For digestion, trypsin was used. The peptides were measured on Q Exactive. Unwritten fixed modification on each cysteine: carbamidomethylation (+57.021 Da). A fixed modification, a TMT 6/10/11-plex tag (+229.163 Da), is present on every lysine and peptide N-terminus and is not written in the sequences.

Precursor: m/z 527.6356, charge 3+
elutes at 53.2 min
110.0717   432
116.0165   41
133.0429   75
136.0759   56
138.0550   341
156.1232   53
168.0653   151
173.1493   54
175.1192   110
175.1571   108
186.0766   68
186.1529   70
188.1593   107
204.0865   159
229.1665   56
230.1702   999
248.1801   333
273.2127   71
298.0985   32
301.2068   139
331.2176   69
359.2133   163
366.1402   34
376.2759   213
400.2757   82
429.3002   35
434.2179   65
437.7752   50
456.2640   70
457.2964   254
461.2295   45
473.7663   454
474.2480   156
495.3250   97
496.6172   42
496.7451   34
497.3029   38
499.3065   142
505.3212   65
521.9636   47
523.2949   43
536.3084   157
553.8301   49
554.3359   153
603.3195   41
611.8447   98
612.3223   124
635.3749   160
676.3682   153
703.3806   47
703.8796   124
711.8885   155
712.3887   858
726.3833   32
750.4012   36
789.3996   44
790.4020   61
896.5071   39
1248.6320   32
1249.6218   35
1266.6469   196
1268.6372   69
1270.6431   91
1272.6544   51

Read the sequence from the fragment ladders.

Precursor (3+) at m/z 527.6356: neutral mass 1579.885 Da.

y fragments, read from the C-terminus, starting with one water and one proton (19.018):
y1 376.2759: +357.2581 = K(+229.16)
y2 536.3084: +160.0325 = C(+57.02)
y3 635.3749: +99.0665 = V
y4 750.4012: +115.0263 = D
Beyond the last y ion, up to the whole peptide (MH+): 830.49 = a gap of unknown composition

b series from the N-terminal end, starting value H+ (1.007):
b1 359.2133: +358.2060 = E with the terminal +229.16
b2 474.2480: +115.0347 = D

Given the precursor mass, the b ion at 474.2480 and the y ion at 750.4012 break bonds that are 357.25 apart: K(+229.16)

Matched peptide: EDKDVCK. Calculated mass: 1579.885 Da.

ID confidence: firm, 99%
Peaks accounted for: 133.0429 -> imm. C(cam), 230.1702 -> tag ion, 331.2176 -> a1, 359.2133 -> b1, 376.2759 -> y1, 473.7663 -> b4++, 474.2480 -> b2, 521.9636 -> precursor-NH3+++, 523.2949 -> b5++, 536.3084 -> y2, 554.3359 -> y5++, 603.3195 -> b6++, 611.8447 -> y6++, 635.3749 -> y3, 750.4012 -> y4